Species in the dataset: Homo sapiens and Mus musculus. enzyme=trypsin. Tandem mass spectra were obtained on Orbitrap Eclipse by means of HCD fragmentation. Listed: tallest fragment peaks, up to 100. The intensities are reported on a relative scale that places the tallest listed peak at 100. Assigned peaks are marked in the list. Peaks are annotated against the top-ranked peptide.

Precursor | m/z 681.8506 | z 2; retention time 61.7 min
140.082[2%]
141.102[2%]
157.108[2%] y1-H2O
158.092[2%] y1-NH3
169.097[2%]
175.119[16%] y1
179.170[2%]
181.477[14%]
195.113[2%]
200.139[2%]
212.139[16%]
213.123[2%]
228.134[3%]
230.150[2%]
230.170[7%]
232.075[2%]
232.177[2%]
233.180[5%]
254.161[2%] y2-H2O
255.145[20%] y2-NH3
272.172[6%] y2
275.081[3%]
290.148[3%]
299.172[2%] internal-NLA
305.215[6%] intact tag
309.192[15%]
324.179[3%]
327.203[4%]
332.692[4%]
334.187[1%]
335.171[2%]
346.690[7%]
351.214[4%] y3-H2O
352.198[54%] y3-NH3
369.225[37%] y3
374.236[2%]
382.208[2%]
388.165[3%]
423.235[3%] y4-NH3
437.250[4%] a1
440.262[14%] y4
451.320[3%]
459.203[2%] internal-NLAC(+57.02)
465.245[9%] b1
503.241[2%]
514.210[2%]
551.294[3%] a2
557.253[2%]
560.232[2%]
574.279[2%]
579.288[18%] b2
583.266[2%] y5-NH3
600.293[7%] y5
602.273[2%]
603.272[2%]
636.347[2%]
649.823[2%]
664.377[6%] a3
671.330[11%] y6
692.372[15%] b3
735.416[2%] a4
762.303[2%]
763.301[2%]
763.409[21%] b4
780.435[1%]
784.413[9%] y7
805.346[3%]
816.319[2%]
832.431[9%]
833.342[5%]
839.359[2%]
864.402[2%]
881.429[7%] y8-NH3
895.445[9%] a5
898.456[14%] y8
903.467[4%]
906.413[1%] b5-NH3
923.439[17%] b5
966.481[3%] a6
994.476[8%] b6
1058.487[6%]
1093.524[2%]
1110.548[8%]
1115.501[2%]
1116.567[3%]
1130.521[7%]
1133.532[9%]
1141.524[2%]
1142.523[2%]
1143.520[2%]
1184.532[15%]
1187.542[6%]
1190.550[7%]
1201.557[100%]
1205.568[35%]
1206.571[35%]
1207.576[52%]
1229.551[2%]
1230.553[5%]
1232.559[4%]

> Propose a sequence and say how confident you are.
(+304.21)-C(+57.02)NLAC(+57.02)APPR
Estimated probability: 99%

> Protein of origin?
Large proline-rich protein BAG6 (Bag6, Q9Z1R2, Mus musculus), residues 346 to 354.